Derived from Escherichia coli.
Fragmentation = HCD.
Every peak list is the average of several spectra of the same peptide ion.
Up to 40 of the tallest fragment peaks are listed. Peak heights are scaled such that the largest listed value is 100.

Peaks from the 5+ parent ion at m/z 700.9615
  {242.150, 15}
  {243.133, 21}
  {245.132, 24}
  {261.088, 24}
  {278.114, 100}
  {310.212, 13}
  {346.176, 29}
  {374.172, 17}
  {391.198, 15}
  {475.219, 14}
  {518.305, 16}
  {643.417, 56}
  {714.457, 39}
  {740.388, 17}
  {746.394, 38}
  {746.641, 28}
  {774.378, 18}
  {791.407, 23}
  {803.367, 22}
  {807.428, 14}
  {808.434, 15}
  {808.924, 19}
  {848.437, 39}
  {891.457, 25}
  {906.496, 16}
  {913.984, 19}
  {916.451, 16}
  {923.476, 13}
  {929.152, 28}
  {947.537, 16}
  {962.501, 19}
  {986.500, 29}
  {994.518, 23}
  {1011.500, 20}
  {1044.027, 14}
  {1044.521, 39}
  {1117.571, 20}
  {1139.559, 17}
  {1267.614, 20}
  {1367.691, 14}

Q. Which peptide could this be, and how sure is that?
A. {"YNIEPVITLSHFEMPLHLVQQYGSWTNRK": "99%"}

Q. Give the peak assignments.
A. 518.305 (y4), 791.407 (y6), 848.437 (y7), 1011.500 (y8), 1139.559 (y9), 1267.614 (y10), 740.388 (y12++), 808.924 (y13++), 913.984 (y15++), 1044.027 (y17++), 891.457 (y22+++), 929.152 (y23+++), 994.518 (y25+++), 278.114 (b2), 391.198 (b3), 774.378 (y6-NH3), 261.088 (b2-NH3), 374.172 (b3-NH3), 243.133 (int. IE), 310.212 (int. PVI)

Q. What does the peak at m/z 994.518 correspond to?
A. The m/z 994.518 peak is y25+++, meaning the last 25 residues (PVITLSHFEMPLHLVQQYGSWTNRK), charge 3+.

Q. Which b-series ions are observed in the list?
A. b2 and b3.

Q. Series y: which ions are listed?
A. y4, y6, y7, y8, y9, y10, y12, y13, y15, y17, y22, y23 and y25.